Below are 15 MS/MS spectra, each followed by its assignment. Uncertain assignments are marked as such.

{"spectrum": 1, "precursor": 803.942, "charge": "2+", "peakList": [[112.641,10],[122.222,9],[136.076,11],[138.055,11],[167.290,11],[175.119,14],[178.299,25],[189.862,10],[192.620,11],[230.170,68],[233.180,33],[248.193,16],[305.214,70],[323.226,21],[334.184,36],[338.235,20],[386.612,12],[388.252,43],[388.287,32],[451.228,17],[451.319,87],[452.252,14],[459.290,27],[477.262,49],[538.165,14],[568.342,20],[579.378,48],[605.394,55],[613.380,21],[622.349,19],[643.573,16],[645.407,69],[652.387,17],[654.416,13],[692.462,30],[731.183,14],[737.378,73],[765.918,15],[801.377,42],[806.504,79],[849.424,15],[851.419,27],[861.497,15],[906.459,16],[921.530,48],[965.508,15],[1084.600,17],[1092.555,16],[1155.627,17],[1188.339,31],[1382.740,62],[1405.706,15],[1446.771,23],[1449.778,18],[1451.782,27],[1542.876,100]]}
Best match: [TMTpro]-M[Oxidation]AYN[Deamidated]NIQK[TMTpro] (confidence 0.99)
Calculated mass: 1605.8682 Da | Intensity explained: 37%
What each peak is:
451.32	y1
579.38	y2
692.46	y3
806.50	y4
921.53	y5
1084.60	y6
1155.63	y7
452.25	b1
801.38	b4
459.29	b2-CH4SO
622.35	b3-CH4SO
737.38	b4-CH4SO
851.42	b5-CH4SO
136.08	imm. Y
305.21	tag ion

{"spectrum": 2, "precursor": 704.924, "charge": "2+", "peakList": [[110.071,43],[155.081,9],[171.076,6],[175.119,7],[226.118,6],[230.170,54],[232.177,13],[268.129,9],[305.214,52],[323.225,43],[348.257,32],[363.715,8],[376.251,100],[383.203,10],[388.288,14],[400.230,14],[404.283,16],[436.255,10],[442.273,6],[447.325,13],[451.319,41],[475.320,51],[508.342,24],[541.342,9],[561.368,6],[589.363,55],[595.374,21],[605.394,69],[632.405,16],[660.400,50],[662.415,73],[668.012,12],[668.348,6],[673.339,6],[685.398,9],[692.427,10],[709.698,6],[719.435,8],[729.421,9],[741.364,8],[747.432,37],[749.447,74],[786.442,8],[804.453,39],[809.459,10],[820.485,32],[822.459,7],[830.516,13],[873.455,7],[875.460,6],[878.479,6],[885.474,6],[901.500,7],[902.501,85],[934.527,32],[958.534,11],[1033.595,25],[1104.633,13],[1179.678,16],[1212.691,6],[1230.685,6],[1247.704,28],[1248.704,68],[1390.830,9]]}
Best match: [TMTpro]-AVNASGPGK[TMTpro] (confidence 0.99)
Calculated mass: 1407.8331 Da | Intensity explained: 58%
What each peak is:
451.32	y1
508.34	y2
605.39	y3
662.42	y4
749.45	y5
820.49	y6
934.53	y7
1033.60	y8
376.25	b1
475.32	b2
589.36	b3
660.40	b4
747.43	b5
804.45	b6
901.50	b7
958.53	b8
729.42	b5-H2O
786.44	b6-H2O
348.26	a1
447.33	a2
561.37	a3
632.41	a4
719.44	a5
155.08	internal-GP
305.21	tag ion

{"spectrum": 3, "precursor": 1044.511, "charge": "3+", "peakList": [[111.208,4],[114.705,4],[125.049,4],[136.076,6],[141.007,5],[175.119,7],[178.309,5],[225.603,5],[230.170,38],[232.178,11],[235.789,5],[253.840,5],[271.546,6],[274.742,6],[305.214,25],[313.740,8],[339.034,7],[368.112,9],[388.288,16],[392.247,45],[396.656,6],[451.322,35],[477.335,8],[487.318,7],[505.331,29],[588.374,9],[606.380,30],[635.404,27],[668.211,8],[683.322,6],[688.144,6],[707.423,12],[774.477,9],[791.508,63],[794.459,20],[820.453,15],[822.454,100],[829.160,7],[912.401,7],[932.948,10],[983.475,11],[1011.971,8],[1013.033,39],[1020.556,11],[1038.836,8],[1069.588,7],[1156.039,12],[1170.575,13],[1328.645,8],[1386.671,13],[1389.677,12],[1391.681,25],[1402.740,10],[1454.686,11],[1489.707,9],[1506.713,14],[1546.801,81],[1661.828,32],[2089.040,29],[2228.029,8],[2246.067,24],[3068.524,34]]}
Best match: [TMTpro]-SITTDPTM[Oxidation]TSDN[Deamidated]GSYFWDRPSK[TMTpro] (confidence 0.90)
Calculated mass: 3130.5050 Da | Intensity explained: 56%
What each peak is:
451.32	y1
635.40	y3
791.51	y4
1402.74	y8
1546.80	y10
1661.83	y11
392.25	b1
505.33	b2
606.38	b3
707.42	b4
822.45	b5
1020.56	b7
774.48	y4-NH3
2246.07	y17-CH4SO
487.32	b2-H2O
588.37	b3-H2O
477.34	a2
794.46	a5
1038.84	parent-NH3 3+
136.08	imm. Y
305.21	tag ion

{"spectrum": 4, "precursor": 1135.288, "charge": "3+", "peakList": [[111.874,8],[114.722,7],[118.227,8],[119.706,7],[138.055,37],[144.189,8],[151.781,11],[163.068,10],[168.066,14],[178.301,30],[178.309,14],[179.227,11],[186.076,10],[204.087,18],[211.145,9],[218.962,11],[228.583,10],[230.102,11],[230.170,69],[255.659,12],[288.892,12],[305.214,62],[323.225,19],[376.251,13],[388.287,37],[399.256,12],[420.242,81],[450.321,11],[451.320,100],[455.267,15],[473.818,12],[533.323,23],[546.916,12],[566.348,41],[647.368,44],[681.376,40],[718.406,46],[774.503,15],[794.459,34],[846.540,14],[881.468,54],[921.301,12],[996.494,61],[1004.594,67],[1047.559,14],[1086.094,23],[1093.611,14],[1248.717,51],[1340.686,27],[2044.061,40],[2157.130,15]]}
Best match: [TMTpro]-DINAYN[Deamidated]GETPTEK[TMTpro]LPFPIIDDK[TMTpro] (confidence 0.90)
Calculated mass: 3402.8380 Da | Intensity explained: 55%
What each peak is:
451.32	y1
566.35	y2
681.38	y3
794.46	y4
1004.59	y6
1248.72	y8
420.24	b1
533.32	b2
647.37	b3
718.41	b4
881.47	b5
996.49	b6
211.15	internal-LP
455.27	internal-LPFP
305.21	tag ion

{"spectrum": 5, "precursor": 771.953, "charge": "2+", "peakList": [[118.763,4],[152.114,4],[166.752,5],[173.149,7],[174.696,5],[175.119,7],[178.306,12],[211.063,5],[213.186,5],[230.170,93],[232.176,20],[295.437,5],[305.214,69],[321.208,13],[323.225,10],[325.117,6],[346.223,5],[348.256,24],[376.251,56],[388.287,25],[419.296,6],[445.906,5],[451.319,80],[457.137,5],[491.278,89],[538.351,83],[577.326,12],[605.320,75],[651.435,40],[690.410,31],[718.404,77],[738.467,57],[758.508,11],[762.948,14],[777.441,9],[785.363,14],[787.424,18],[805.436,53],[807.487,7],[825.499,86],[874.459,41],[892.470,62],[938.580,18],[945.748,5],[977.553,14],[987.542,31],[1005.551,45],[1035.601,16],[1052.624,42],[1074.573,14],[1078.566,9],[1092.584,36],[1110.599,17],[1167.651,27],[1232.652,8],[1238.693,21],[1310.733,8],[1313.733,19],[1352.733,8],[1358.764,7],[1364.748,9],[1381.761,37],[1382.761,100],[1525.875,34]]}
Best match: [TMTpro]-AN[Deamidated]NLSSLSK[TMTpro] (confidence 0.99)
Calculated mass: 1541.8910 Da | Intensity explained: 69%
What each peak is:
451.32	y1
538.35	y2
651.44	y3
738.47	y4
825.50	y5
938.58	y6
1052.62	y7
1167.65	y8
376.25	b1
491.28	b2
605.32	b3
718.40	b4
805.44	b5
892.47	b6
1005.55	b7
1092.58	b8
807.49	y5-H2O
1035.60	y7-NH3
787.42	b5-H2O
874.46	b6-H2O
987.54	b7-H2O
1074.57	b8-H2O
348.26	a1
577.33	a3
690.41	a4
777.44	a5
977.55	a7
762.95	parent-H2O 2+
305.21	tag ion

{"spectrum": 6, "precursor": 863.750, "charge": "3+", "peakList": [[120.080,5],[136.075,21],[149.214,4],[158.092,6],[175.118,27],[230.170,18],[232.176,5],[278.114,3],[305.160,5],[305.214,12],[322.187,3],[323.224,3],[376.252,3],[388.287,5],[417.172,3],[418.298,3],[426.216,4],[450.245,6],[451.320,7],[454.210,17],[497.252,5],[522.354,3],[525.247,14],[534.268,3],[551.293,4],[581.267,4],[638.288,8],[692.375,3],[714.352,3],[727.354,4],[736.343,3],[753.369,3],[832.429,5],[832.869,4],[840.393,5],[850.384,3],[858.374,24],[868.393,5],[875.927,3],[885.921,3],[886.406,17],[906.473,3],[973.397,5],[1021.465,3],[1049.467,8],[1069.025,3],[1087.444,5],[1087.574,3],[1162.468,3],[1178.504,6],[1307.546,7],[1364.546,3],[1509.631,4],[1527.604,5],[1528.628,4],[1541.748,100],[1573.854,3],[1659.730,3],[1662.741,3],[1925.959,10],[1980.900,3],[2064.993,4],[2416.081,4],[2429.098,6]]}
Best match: [+304.2071]-C[+45.9877]APNNK[+304.2071]EEYN[+0.9840]GYTGAFR (confidence 0.90)
What each peak is:
175.12	y1
322.19	y2
450.25	y4
551.29	y5
714.35	y6
886.41	y8
1049.47	y9
1178.50	y10
1307.55	y11
2064.99	y15
454.21	b1
525.25	b2
736.34	b4
850.38	b5
158.09	y1-NH3
305.16	y2-NH3
534.27	y5-NH3
753.37	y7-H2O
868.39	y8-H2O
426.22	a1
497.25	a2
120.08	imm. F
136.08	imm. Y
305.21	tag ion

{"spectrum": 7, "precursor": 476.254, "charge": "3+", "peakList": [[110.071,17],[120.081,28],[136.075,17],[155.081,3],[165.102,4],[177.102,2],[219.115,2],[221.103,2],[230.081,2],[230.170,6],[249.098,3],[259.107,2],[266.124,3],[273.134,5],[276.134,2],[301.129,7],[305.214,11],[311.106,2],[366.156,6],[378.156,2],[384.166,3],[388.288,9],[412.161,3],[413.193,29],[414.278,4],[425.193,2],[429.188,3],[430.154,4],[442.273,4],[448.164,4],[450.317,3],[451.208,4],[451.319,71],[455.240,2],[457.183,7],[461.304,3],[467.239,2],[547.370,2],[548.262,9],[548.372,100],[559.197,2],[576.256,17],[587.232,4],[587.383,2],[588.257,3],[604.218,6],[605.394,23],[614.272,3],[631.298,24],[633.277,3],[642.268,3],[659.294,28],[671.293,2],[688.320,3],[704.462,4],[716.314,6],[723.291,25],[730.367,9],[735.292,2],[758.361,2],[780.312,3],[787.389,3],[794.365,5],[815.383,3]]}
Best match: FQHYM[Oxidation]VGPK[TMTpro] (confidence 0.98)
Calculated mass: 1425.7399 Da | Intensity explained: 72%
What each peak is:
451.32	y1
548.37	y2
605.39	y3
704.46	y4
276.13	b2
413.19	b3
576.26	b4
723.29	b5
587.38	y3-H2O
259.11	b2-NH3
659.29	b5-CH4SO
758.36	b6-CH4SO
815.38	b7-CH4SO
548.26	a4
155.08	internal-GP
266.12	internal-QH
273.13	internal-HY-CO
301.13	internal-HY
311.11	internal-YM[Oxidation]
429.19	internal-QHY
448.16	internal-HYM[Oxidation]
110.07	imm. H
120.08	imm. F
136.08	imm. Y
305.21	tag ion

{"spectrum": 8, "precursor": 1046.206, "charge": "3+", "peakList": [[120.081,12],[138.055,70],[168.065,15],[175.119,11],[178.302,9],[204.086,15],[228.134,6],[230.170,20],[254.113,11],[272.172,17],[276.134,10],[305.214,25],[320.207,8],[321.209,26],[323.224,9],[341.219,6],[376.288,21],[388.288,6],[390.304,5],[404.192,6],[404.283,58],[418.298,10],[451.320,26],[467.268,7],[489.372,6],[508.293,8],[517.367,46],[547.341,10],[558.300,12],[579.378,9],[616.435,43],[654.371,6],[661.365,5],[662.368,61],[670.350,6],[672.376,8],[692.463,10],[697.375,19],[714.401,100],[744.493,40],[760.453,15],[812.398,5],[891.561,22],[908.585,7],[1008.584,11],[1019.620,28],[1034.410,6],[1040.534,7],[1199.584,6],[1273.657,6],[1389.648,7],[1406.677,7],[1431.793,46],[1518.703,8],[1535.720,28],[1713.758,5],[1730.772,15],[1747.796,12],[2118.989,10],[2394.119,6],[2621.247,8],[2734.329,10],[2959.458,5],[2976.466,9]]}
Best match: [TMTpro]-VIVQFQPSSVPDEW[Trp->Kynurenin]GTTQDGQTRPR (confidence 0.90)
Calculated mass: 3135.5910 Da | Intensity explained: 52%
What each peak is:
175.12	y1
272.17	y2
714.40	y6
1406.68	y12
1535.72	y13
1747.80	y15
404.28	b1
517.37	b2
616.44	b3
744.49	b4
891.56	b5
1019.62	b6
697.38	y6-NH3
812.40	y7-NH3
1199.58	y11-NH3
1389.65	y12-NH3
1518.70	y13-NH3
1730.77	y15-NH3
376.29	a1
489.37	a2
1040.53	parent-NH3 3+
228.13	internal-VQ
276.13	internal-QF
341.22	internal-IVQ
404.19	internal-QFQ
120.08	imm. F
305.21	tag ion

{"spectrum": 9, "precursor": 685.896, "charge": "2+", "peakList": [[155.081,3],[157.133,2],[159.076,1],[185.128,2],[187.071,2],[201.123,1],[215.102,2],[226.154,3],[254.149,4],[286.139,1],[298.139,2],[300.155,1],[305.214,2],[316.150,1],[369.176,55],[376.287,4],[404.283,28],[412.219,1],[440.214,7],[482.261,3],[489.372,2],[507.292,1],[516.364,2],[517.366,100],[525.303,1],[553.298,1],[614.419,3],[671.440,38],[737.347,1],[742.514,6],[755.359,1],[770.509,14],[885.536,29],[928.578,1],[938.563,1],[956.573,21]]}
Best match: [TMTpro]-VLPGVDALSN[Ammonia-loss]V (confidence 0.70) or none of these (confidence 0.30)
What each peak is:
215.10	y2
404.28	b1
517.37	b2
614.42	b3
671.44	b4
770.51	b5
885.54	b6
956.57	b7
938.56	b7-H2O
376.29	a1
489.37	a2
742.51	a5
928.58	a7
155.08	internal-PG
157.13	internal-AL-CO
159.08	internal-DA-CO
185.13	internal-AL
187.07	internal-DA
201.12	internal-LS
254.15	internal-PGV
286.14	internal-VDA
298.14	internal-LSN[Ammonia-loss]
300.16	internal-DAL
369.18	internal-PGVD
440.21	internal-PGVDA
553.30	internal-PGVDAL
305.21	tag ion

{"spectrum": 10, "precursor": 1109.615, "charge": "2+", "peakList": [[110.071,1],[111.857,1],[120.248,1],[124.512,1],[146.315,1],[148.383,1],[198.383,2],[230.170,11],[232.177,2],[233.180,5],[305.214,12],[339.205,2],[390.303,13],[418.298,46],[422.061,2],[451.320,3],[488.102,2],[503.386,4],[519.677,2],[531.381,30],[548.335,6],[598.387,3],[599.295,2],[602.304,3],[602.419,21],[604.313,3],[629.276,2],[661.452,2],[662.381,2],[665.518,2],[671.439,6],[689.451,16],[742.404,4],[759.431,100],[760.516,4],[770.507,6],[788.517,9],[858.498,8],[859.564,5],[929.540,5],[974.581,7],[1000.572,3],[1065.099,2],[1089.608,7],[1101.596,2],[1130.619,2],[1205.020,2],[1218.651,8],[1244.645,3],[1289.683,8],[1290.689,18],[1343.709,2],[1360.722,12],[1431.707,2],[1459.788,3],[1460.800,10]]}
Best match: [TMTpro]-LIASVADDEAAVPNN[Ammonia-loss]K[TMTpro] (confidence 0.70) or [TMTpro]-LIASVADDEAAVPN[Ammonia-loss]NK[TMTpro] (confidence 0.05) or none of these (confidence 0.25)
The peaks do not settle the modification site.
What each peak is for the first candidate:
451.32	y1
548.34	y2
662.38	y3
759.43	y4
858.50	y5
929.54	y6
1000.57	y7
1244.65	y9
418.30	b1
531.38	b2
602.42	b3
689.45	b4
788.52	b5
974.58	b7
1089.61	b8
1218.65	b9
1289.68	b10
1360.72	b11
1459.79	b12
742.40	y4-NH3
671.44	b4-H2O
770.51	b5-H2O
390.30	a1
503.39	a2
661.45	a4
339.21	internal-AAVP
305.21	tag ion

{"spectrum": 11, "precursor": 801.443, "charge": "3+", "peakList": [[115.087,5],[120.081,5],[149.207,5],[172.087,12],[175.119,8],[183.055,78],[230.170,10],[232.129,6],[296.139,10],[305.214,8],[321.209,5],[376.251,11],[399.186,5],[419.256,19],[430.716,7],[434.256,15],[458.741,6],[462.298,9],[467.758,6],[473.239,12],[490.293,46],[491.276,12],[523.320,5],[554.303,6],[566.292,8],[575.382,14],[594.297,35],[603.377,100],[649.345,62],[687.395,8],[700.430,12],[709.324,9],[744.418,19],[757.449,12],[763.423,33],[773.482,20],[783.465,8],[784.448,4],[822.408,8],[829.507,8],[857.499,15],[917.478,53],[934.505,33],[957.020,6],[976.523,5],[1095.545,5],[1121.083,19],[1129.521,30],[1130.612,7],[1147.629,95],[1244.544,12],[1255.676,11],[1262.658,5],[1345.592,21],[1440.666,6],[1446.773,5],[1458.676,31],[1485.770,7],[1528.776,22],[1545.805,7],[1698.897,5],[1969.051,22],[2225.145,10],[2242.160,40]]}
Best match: [TMTpro]-EGPVGLP[Oxidation]GIDGRP[Oxidation]GPIGPAGPR (confidence 0.35) or none of these (confidence 0.65)
What each peak is:
175.12	y1
554.30	y6
934.51	y10
467.76	y10 2+
1147.63	y12
1262.66	y13
1545.81	y16
1969.05	y21
434.26	b1
491.28	b2
687.40	b4
744.42	b5
857.50	b6
1255.68	b10
917.48	y10-NH3
1130.61	y12-NH3
1528.78	y16-NH3
1698.90	y18-NH3
976.52	y21-NH3 2+
829.51	a6
399.19	internal-P[Oxidation]GID
305.21	tag ion

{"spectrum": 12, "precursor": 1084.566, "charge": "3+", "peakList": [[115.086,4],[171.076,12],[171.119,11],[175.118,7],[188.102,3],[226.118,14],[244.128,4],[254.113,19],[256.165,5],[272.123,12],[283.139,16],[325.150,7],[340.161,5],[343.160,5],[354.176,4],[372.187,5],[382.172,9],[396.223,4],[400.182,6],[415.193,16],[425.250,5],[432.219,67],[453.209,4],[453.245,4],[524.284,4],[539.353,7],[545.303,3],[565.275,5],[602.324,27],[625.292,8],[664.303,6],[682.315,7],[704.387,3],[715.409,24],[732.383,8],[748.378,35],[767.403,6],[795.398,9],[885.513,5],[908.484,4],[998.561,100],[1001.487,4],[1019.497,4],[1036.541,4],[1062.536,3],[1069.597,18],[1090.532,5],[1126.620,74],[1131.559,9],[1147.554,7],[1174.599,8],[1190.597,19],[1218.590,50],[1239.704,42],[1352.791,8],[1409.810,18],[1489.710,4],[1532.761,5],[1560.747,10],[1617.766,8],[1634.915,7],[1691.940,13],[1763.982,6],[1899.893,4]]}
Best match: [TMTpro]-GP[Oxidation]SGEP[Oxidation]GTAGAP[Oxidation]GTAGPQGLLGAP[Oxidation]GILGLP[Oxidation]GSR (confidence 0.70) or none of these (confidence 0.30)
What each peak is:
175.12	y1
432.22	y4
545.30	y5
602.32	y6
715.41	y7
885.51	y9
998.56	y10
1069.60	y11
1126.62	y12
1239.70	y13
1352.79	y14
1409.81	y15
1634.92	y17
1691.94	y18
748.38	b5
1019.50	b8
1090.53	b9
1147.55	b10
1218.59	b11
1489.71	b14
1560.75	b15
1617.77	b16
1899.89	b19
415.19	y4-NH3
1001.49	b8-H2O
1062.54	a9
1190.60	a11
171.08	internal-P[Oxidation]G
226.12	internal-PQ
254.11	internal-P[Oxidation]GT-H2O
272.12	internal-P[Oxidation]GT
283.14	internal-GPQ
340.16	internal-GPQG
343.16	internal-P[Oxidation]GTA
354.18	internal-AGPQ
396.22	internal-PQGL
400.18	internal-P[Oxidation]GTAG

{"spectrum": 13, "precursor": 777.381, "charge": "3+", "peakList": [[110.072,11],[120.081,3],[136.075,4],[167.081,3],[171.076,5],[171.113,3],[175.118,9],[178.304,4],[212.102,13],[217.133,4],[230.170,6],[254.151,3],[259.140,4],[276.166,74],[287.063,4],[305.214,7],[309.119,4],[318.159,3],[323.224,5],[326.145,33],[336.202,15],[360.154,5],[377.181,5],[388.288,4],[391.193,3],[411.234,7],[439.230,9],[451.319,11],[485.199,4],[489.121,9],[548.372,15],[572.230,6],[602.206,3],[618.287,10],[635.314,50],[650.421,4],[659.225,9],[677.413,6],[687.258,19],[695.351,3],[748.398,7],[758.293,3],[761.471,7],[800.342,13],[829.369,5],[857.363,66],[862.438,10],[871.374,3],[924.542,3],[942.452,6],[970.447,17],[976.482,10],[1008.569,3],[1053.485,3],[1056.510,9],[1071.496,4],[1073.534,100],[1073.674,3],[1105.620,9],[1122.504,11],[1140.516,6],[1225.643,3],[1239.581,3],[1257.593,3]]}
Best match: VVHC[+45.9877]SDLGLTSVPNNIPFDTR (confidence 0.90)
What each peak is:
175.12	y1
276.17	y2
391.19	y3
635.31	y5
318.16	y5 2+
748.40	y6
862.44	y7
976.48	y8
1073.53	y9
336.20	b3
485.20	b4
572.23	b5
687.26	b6
800.34	b7
857.36	b8
970.45	b9
1071.50	b10
1257.59	b12
259.14	y2-NH3
618.29	y5-NH3
1056.51	y9-NH3
1053.49	b10-H2O
1140.52	b11-H2O
1239.58	b12-H2O
829.37	a8
942.45	a9
171.11	internal-LG
212.10	internal-PN
287.06	internal-HC[+45.9877]
326.15	internal-PNN
360.15	internal-PFD
439.23	internal-PNNI
489.12	internal-HC[+45.9877]SD
110.07	imm. H
120.08	imm. F

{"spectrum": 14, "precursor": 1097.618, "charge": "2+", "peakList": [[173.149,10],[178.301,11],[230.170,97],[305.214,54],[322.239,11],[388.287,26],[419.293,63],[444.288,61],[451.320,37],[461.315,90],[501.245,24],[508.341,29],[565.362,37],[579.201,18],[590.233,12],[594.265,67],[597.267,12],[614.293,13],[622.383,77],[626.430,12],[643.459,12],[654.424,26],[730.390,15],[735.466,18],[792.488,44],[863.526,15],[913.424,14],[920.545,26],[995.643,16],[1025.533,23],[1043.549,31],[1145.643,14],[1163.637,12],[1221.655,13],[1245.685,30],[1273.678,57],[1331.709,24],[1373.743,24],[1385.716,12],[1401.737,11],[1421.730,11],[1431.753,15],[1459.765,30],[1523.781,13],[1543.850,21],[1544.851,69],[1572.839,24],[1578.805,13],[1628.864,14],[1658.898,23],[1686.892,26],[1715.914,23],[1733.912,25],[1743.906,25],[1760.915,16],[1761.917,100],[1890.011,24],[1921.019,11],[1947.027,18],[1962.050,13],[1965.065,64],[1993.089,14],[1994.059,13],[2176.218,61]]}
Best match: [TMTpro]-RPITGGSGGGEGAGLGGGK[TMTpro] as its M+1 isotope (confidence 0.99)
Calculated mass: 2192.2159 Da | Intensity explained: 34%
What each peak is:
451.32	y1
508.34	y2
565.36	y3
622.38	y4
735.47	y5
792.49	y6
863.53	y7
920.55	y8
1163.64	y11
1421.73	y15
461.32	b1
1273.68	b11
1401.74	b13
1628.86	b16
654.42	b3-NH3
643.46	a3
1245.69	a11
1373.74	a13
305.21	tag ion

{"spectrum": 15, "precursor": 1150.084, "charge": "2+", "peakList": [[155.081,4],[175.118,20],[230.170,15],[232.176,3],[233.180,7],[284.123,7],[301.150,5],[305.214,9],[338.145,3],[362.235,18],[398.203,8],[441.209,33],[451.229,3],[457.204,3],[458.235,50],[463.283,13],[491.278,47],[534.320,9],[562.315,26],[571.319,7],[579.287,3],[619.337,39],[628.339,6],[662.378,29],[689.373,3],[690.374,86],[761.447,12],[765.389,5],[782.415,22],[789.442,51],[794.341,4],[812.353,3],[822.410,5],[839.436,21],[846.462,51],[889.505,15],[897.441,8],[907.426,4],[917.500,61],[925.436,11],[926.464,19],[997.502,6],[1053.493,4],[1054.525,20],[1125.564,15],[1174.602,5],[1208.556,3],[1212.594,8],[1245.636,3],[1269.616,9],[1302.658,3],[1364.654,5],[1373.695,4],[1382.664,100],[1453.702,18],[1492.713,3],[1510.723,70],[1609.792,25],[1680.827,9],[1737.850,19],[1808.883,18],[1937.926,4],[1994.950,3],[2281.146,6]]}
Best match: [TMTpro]-GEAGAVGAP[Oxidation]GSAGASGPGGLPGER (confidence 0.90)
Calculated mass: 2298.1525 Da | Intensity explained: 91%
What each peak is:
175.12	y1
458.24	y4
571.32	y5
628.34	y6
782.42	y8
839.44	y9
926.46	y10
997.50	y11
1054.53	y12
1125.56	y13
1212.59	y14
1269.62	y15
1382.66	y16
1453.70	y17
1510.72	y18
1609.79	y19
1680.83	y20
1737.85	y21
1808.88	y22
1937.93	y23
362.24	b1
491.28	b2
562.32	b3
619.34	b4
690.37	b5
789.44	b6
846.46	b7
917.50	b8
1174.60	b11
1245.64	b12
1302.66	b13
1373.70	b14
441.21	y4-NH3
765.39	y8-NH3
822.41	y9-NH3
1364.65	y16-H2O
1492.71	y18-H2O
463.28	a2
534.32	a3
662.38	a5
761.45	a6
889.51	a8
155.08	internal-GP
284.12	internal-PGE
457.20	internal-P[Oxidation]GSAGA
305.21	tag ion

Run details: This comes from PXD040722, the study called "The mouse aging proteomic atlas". The biological material was derived from Mus musculus. The protein sample was treated with trypsin for digestion. Instrument of acquisition: Orbitrap Fusion Lumos.